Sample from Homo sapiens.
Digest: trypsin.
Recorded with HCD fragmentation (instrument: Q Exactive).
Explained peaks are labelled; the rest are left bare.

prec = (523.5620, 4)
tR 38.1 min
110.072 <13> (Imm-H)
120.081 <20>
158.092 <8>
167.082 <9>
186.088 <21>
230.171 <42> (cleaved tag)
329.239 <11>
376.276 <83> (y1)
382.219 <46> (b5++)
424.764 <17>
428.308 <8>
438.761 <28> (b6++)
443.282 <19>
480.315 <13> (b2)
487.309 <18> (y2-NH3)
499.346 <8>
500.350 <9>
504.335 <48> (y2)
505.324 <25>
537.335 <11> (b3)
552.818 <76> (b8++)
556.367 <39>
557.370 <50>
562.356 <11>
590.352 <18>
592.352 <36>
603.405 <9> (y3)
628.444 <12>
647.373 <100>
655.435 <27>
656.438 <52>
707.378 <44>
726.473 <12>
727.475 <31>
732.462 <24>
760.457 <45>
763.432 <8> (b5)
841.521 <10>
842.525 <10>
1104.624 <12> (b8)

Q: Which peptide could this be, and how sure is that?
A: (+229.16)-LHGPEILDVPSTVQK(+229.16) (0.99)

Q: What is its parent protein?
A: Fibronectin (FN1, P02751), residues 2096 to 2110.